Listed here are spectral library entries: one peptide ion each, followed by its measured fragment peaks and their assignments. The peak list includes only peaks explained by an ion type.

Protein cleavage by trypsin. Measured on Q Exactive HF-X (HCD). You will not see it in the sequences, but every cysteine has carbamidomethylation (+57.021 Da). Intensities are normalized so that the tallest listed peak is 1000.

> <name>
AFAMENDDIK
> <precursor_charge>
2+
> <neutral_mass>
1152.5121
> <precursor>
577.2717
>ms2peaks
120.083: 829 (imm. F)
129.104: 291 (y1-H2O)
130.088: 114 (y1-NH3)
147.115: 252 (y1)
191.120: 1000 (a2)
219.116: 588 (b2)
260.200: 171 (y2)
290.153: 249 (b3)
375.231: 95 (y3)
604.302: 122 (y5)
733.346: 251 (y6)
864.388: 292 (y7)
935.426: 542 (y8)
Reliability: firm, 99%

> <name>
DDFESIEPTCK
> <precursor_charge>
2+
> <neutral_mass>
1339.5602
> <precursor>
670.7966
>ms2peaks
120.083: 1000 (imm. F)
129.104: 178 (y1-H2O)
147.115: 136 (y1)
203.069: 72 (a2)
231.064: 190 (b2)
307.149: 121 (y2)
364.155: 47 (int(FES))
378.135: 157 (b3)
487.239: 80 (y4-H2O)
505.250: 632 (y4)
507.177: 55 (b4)
576.200: 60 (b5-H2O)
616.284: 174 (y5-H2O)
634.294: 183 (y5)
747.381: 127 (y6)
834.407: 504 (y7)
945.446: 71 (y8-H2O)
963.458: 169 (y8)
Reliability: firm, 99%

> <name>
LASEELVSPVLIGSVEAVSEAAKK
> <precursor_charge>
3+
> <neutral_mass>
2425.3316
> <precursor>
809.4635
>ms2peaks
129.104: 151 (y1-H2O)
147.115: 103 (y1)
157.136: 515 (a2)
185.131: 593 (b2)
189.090: 133 (int(SE-CO))
197.131: 115 (int(PV))
199.074: 89 (int(SE-H2O))
217.085: 338 (int(SE))
243.137: 110 (int(EL))
254.154: 83 (b3-H2O)
259.096: 87 (int(EE))
272.164: 177 (b3)
284.165: 139 (int(VSP))
310.218: 175 (int(PVL))
346.129: 353 (int(SEE))
383.197: 125 (b4-H2O)
397.248: 252 (int(LVSP))
417.165: 118 (int(ASEE))
417.289: 83 (y4)
459.215: 280 (int(SEEL))
512.242: 136 (b5-H2O)
530.250: 253 (b5)
588.324: 106 (y12²⁺)
588.828: 126 (y12²⁺+i)
615.341: 108 (a6)
625.329: 112 (b6-H2O)
633.362: 197 (y6)
643.339: 147 (b6)
701.409: 156 (y14²⁺)
732.436: 104 (y7)
742.410: 141 (b7)
799.473: 730 (y16²⁺)
803.473: 192 (y8)
842.990: 1000 (y17²⁺)
892.524: 600 (y18²⁺)
932.518: 287 (y9)
949.060: 309 (y19²⁺)
1013.585: 205 (y20²⁺)
1031.587: 115 (y10)
1118.618: 182 (y11)
1175.642: 851 (y12)
1288.727: 335 (y13)
1597.920: 131 (y16)
Reliability: firm, 99%

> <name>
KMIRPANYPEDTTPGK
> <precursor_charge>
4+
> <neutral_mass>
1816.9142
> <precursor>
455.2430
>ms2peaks
102.057: 108 (imm. E)
129.104: 526 (y1-H2O)
130.088: 135 (y1-NH3)
136.078: 875 (imm. Y)
147.115: 241 (y1)
204.137: 285 (y2)
283.181: 81 (y3-H2O)
301.191: 1000 (y3)
342.134: 143 (int(PED))
397.726: 86 (b7-NH3²⁺)
402.241: 157 (y4)
406.240: 252 (b7²⁺)
422.712: 63 (y8²⁺)
479.259: 169 (b8-NH3²⁺)
487.772: 741 (b8²⁺)
503.291: 91 (y5)
536.303: 102 (b9²⁺)
600.826: 146 (b10²⁺)
618.317: 233 (y6)
811.474: 144 (b7)
974.538: 102 (b8)
Reliability: firm, 99%